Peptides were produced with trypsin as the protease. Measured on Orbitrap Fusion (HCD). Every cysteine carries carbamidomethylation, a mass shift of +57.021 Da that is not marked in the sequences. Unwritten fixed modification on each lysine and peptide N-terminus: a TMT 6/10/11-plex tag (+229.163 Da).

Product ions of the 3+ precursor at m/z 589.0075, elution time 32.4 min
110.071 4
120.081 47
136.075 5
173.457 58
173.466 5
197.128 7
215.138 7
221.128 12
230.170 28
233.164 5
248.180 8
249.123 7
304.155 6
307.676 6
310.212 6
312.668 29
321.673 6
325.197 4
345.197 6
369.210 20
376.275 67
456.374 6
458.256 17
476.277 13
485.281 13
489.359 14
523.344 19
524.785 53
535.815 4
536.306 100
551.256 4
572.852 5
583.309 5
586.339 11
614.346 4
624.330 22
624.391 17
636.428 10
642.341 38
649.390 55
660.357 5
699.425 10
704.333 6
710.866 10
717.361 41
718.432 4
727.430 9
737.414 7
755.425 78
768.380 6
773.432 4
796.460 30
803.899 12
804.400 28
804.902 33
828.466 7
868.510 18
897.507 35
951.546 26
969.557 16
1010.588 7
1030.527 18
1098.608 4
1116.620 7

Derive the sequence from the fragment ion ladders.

Charge 3+ and m/z 589.0075 put the neutral mass of the precursor at 1764.001 Da.

y-ion ladder, read starting at the C-terminus, from H2O plus a proton (19.018):
y1 376.275: +357.257 = K(+229.16)
y2 536.306: +160.031 = C(+57.02)
y3 649.390: +113.084 = L/I
y4 796.460: +147.070 = F
y5 897.507: +101.047 = T
y6 1010.588: +113.081 = L/I
Difference between MH+ and the last y ion: 754.42 = unidentified residues

Take a proton (1.007) as the start and read the b series from the N-terminus:
b2 458.256: +457.249 = a gap that may be M + P, or N + N, after taking off the terminal +229.16 (this step gives no order)
b4 642.341: +184.085 = a gap that may be P + S (this step gives no order)
b5 755.425: +113.084 = L/I
b6 868.510: +113.085 = L/I
b7 969.557: +101.047 = T
b8 1116.620: +147.063 = F
Whole peptide (MH+, less water) minus the last b ion: 630.38 = unidentified residues

These steps get as far as <457.249><184.085>LLTFLCK, leaving the gaps open. L is written for L/I.

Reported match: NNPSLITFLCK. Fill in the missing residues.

The gap of 457.249 is (tmt)-NN, calculated 457.249.
The gap of 184.085 is PS, calculated 184.085.
The peptide's calculated mass is 1764.001 Da.

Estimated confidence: confident, 99%
Labelled peaks: 376.275 y1+; 536.306 y2+; 649.390 y3+; 325.197 y3++; 796.460 y4+; 897.507 y5+; 1010.588 y6+; 458.256 b2+; 642.341 b4+; 755.425 b5+; 868.510 b6+; 969.557 b7+; 1116.620 b8+; 624.330 b4-H2O+; 737.414 b5-H2O+; 951.546 b7-H2O+; 1098.608 b8-H2O+; 614.346 a4+; 727.430 a5+; 197.128 IT-H2O internal; 215.138 IT internal; 221.128 TF-CO internal; 249.123 TF internal; 120.081 F immonium; 230.170 whole tag
Probably mixed in: LNELESDLTFK [z=3] - 523.344 y2+; 586.339 b3+; 624.391 y3+; 699.425 b4+; 828.466 b5+; 1030.527 b7+